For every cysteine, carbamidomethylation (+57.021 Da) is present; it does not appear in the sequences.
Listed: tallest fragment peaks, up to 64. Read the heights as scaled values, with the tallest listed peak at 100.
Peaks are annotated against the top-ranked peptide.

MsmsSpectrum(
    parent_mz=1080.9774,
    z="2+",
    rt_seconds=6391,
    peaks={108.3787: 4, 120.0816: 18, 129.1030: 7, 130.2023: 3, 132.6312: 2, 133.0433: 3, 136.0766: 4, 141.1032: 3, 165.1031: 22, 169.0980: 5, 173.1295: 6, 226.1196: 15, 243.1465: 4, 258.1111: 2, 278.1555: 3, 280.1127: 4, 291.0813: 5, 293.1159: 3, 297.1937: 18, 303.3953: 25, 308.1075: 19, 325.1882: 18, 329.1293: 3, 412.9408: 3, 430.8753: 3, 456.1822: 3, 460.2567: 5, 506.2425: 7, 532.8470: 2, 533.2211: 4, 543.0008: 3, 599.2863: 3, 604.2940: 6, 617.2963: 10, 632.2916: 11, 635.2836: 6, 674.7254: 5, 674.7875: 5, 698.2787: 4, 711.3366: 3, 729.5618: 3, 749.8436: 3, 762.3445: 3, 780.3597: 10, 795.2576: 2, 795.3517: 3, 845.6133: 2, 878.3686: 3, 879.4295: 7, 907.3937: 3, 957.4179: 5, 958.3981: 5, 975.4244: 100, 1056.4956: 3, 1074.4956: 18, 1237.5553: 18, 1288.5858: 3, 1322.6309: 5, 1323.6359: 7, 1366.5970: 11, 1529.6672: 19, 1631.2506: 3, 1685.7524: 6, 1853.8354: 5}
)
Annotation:
| m/z | ion |
|---|---|
| 975.42 | y9 |
| 1529.67 | y13 |
| 308.11 | b2 |
| 325.19 | int PAGV |
| 1074.50 | y10 |
| 1237.56 | y11 |
| 120.08 | imm F |
| 226.12 | int PAG |
| 1366.60 | y12 |
| 632.29 | b6 |
| 617.30 | int PAGVYE |
| 129.10 | y1-H2O |
| 506.24 | y5 |
| 604.29 | a6 |
| 1685.75 | y15 |
| 635.28 | y6 |
| 958.40 | y9-NH3 |
| 1853.84 | y17 |
| 957.42 | y9-H2O |
| 169.10 | int PA |
| 136.08 | imm Y |
| 533.22 | b5 |
| 280.11 | a2 |
| 293.12 | int YE |
| 878.37 | y8 |
| 795.35 | b7 |
| 278.16 | y2 |
| 141.10 | int PA-CO |
| 329.13 | int CPA |
| 133.04 | imm C(cam) |
| 1056.50 | y10-H2O |
Possible identities:
* FCPAGVYEYVPNEEGGNMK (high, 99%)
Modified residues: only the fixed ones; Chemical formula: C95H137N23O31S2; Precursor error: +5.1 ppm; Share of listed intensity explained: 66%; Source protein: Electron transfer flavoprotein-ubiquinone oxidoreductase (Etf-QO, Q7JWF1); Position in protein: 547-565; Neutral mass: 2159.940 Da

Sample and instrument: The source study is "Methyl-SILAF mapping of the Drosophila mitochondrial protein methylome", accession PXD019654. Source species: Drosophila melanogaster. The enzyme used for digestion was trypsin. Ions fragmented via HCD.